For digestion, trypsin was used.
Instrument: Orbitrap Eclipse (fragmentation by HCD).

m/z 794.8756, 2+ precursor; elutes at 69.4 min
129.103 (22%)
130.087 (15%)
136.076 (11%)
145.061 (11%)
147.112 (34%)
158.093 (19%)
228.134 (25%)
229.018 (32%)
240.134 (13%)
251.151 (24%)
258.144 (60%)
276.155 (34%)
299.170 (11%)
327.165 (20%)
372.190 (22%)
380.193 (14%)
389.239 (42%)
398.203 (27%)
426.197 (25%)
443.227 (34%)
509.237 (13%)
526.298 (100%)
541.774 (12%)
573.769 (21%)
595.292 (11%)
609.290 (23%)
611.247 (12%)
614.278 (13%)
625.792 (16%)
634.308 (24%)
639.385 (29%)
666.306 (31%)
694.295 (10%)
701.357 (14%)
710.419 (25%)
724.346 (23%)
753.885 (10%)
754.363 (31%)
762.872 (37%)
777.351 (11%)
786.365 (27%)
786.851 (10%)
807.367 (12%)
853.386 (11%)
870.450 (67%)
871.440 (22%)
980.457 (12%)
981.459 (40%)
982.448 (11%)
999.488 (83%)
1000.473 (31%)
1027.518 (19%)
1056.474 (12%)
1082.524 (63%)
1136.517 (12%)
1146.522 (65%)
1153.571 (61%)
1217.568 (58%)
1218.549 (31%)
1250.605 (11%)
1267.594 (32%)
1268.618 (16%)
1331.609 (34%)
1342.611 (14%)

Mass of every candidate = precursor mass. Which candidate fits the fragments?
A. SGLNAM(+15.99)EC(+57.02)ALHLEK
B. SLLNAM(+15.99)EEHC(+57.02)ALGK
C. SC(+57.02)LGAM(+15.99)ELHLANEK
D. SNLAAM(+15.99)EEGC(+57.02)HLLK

Candidate A.

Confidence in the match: high
What each peak is: {"y4": 526.298, "y8": 999.488, "y7": 870.450, "y9": 1146.522, "y9-CH4SO": 1082.524, "y10-CH4SO": 1153.571, "b3": 258.144, "y10": 1217.568, "y3": 389.239, "p-CH4SO++": 762.872, "y2": 276.155, "y1": 147.112, "b5": 443.227, "y11": 1331.609, "y11++": 666.306, "y5": 639.385, "p-NH3++": 786.365, "y6": 710.419, "LN internal": 228.134, "b5-NH3": 426.197, "LH internal": 251.151, "y11-CH4SO++": 634.308, "y10++": 609.290, "y1-H2O": 129.103, "b4": 372.190, "y9++": 573.769, "y1-NH3": 130.087, "HLE internal": 380.193, "b3-H2O": 240.134, "b11-CH4SO": 1136.517, "b2": 145.061, "y8-NH3": 982.448, "LNA internal": 299.170}